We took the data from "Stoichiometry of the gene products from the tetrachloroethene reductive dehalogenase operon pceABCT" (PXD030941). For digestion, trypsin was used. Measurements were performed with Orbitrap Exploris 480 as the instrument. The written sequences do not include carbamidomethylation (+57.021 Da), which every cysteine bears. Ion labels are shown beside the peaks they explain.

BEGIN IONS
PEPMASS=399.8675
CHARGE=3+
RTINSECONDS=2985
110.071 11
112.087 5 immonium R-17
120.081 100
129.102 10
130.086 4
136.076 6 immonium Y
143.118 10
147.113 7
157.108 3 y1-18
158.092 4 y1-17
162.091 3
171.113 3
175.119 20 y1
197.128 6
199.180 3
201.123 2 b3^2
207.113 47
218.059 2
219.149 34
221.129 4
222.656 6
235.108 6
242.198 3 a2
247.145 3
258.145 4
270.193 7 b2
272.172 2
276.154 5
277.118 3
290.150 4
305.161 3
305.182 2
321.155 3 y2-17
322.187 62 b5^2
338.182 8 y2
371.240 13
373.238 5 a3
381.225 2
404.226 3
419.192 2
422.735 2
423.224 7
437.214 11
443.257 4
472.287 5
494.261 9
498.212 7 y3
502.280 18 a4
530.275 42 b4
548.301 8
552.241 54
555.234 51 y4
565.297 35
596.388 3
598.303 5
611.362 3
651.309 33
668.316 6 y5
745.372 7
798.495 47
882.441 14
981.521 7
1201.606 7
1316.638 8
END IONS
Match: RLMEIGCYR [secure]
Formula: C50H84N16O14S2
Calculated monoisotopic mass: 1196.5794 Da
Precursor mass error: +1.0 ppm